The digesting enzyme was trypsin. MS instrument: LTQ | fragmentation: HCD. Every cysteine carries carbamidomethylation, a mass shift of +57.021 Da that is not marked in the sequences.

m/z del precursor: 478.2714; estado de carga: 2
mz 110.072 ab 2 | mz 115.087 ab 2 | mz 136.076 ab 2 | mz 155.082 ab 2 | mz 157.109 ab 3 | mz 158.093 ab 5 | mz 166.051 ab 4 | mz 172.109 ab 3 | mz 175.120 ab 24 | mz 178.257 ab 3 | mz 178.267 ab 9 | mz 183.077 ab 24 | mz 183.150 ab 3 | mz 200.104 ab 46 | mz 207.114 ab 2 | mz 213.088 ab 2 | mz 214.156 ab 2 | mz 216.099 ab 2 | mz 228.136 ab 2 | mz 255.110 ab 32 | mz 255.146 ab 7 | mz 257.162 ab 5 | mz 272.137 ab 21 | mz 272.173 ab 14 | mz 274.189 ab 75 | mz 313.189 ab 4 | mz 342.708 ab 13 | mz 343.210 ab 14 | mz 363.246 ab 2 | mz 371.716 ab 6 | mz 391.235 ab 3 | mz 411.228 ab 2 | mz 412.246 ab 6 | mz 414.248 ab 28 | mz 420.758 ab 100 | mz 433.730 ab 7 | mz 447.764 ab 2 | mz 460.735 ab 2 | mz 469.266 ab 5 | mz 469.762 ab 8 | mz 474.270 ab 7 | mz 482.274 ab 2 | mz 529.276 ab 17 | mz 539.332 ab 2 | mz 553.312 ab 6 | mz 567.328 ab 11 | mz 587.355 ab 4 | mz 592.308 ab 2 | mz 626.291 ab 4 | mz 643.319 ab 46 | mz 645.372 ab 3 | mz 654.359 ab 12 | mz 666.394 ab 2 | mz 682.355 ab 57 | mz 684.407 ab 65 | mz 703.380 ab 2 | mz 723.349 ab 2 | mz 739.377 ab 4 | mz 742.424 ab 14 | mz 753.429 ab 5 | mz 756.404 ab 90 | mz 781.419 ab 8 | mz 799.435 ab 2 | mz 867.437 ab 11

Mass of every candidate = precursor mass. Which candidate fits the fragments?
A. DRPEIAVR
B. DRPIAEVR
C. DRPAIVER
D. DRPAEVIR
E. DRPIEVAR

Selected: B, DRPIAEVR.

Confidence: very strong
What each peak is:
mz,ion
157.11,y1-H2O
158.09,y1-NH3
175.12,y1
255.11,b2-NH3
257.16,y2-NH3
272.14,b2
274.19,y2
342.71,y6^2
411.23,PIAE internal
412.25,y7-NH3^2
420.76,y7^2
469.27,precursor-H2O^2
469.76,precursor-NH3^2
474.27,y4
482.27,b4
553.31,b5
587.36,y5
654.36,a6
666.39,y6-H2O
682.36,b6
684.41,y6
753.43,a7
781.42,b7
Looks chimeric with: AQLNDAAPR/2 at m/z 478.25, with b2 200.10, y2 272.17, b3 313.19, y3 343.21, y4 414.25, y5 529.28, y6 643.32, y7 756.40